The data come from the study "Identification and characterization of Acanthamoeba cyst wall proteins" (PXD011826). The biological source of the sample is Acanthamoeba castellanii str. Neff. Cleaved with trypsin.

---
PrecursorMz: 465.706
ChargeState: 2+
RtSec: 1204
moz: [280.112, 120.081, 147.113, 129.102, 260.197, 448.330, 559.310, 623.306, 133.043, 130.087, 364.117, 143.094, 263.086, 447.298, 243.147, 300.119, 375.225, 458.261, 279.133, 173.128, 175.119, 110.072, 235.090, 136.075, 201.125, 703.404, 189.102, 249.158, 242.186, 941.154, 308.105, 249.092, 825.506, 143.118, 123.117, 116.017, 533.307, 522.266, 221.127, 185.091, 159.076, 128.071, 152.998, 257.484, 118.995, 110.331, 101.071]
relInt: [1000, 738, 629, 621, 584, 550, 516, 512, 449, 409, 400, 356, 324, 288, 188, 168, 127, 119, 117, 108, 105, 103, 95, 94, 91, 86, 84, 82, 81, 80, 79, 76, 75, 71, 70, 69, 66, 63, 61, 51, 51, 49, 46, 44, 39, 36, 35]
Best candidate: C(cam)FTM(ox)DLK
Certainty: 0.98
Mods: carbamidomethylation on C1 and oxidation on M4
Calculated mass: 929.3987 Da
Matched intensity: 63%
Backbone bonds with an ion: 5 of 6
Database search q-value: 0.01
Protein: Uncharacterized protein (ACA1_355970, L8H9Y4)
Species: Acanthamoeba castellanii
Order not fixed by the main ion series: C1-F2
Assigned peaks:
- y_1, 147.113
- y_2, 260.197
- y_3, 375.225
- y_4, 522.266
- y_5, 623.306
- b_2, 308.105
- y_1-H2O, 129.102
- y_1-NH3, 130.087
- y_2-H2O, 242.186
- y_4-CH4SO, 458.261
- y_5-CH4SO, 559.310
- a_1, 133.043
- a_2, 280.112
- int TM(ox), 249.092
- int TM(ox)D, 364.117
- immonium F, 120.081